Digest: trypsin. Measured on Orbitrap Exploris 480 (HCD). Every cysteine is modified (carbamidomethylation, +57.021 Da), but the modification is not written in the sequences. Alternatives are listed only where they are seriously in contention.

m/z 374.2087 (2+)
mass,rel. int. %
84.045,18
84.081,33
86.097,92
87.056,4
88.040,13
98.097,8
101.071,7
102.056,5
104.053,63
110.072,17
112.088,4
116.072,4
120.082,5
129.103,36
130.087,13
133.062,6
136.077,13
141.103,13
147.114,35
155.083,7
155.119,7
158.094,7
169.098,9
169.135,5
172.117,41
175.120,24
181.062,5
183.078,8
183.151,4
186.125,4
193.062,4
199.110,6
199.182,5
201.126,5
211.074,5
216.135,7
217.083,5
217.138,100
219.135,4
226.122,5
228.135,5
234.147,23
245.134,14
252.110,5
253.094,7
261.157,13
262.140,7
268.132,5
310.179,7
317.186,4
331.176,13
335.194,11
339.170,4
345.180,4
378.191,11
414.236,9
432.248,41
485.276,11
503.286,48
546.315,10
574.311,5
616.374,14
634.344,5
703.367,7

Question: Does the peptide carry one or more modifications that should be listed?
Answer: No, there is none to report.

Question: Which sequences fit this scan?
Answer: MIAPTSK (prob. 99%)

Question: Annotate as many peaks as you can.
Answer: 84.081 [immonium K-NH3], 86.097 [immonium L/I], 104.053 [immonium M], 129.103 [y1-H2O], 130.087 [y1-NH3], 141.103 [int. AP-CO], 147.114 [y1], 169.098 [int. AP], 199.110 [int. PT], 216.135 [y2-H2O], 217.138 [a2], 234.147 [y2], 245.134 [b2], 317.186 [y3-H2O], 335.194 [y3], 414.236 [y4-H2O], 432.248 [y4], 485.276 [y5-H2O], 503.286 [y5], 616.374 [y6]

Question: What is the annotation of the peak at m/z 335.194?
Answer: At m/z 335.194: y3, corresponding to the last 3 residues (TSK), charge 1+.